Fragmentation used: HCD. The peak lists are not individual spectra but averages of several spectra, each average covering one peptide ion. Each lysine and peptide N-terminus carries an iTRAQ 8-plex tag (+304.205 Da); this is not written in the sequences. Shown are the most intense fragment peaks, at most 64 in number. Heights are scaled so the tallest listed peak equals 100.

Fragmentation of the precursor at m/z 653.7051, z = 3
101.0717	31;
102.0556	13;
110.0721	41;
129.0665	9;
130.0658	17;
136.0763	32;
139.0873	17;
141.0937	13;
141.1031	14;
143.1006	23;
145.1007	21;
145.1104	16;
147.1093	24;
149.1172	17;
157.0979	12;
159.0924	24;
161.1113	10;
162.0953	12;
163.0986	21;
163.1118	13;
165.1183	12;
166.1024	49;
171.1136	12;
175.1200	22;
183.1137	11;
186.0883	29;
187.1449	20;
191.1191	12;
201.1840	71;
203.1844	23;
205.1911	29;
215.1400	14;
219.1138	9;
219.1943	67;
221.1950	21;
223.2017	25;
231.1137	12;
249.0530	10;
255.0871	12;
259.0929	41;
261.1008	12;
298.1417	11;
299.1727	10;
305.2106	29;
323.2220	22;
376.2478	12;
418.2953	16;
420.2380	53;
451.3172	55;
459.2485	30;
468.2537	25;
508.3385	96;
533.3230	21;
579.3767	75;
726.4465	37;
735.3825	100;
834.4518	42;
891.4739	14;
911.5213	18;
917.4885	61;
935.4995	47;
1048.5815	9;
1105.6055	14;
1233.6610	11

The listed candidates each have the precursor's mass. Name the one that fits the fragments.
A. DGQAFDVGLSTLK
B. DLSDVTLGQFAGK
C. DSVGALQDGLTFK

B - DLSDVTLGQFAGK.

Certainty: confident
Fragment ions: b4 735.3825; y2 508.3385; y3 579.3767; b6-H2O 917.4885; y1 451.3172; b1 420.2380; b6 935.4995; b5 834.4518; y4 726.4465; immonium Q 101.0717; intact tag 305.2106; b2 533.3230; y6 911.5213; b8 1105.6055; b9 1233.6610; int(LGQ) 299.1727; b7 1048.5815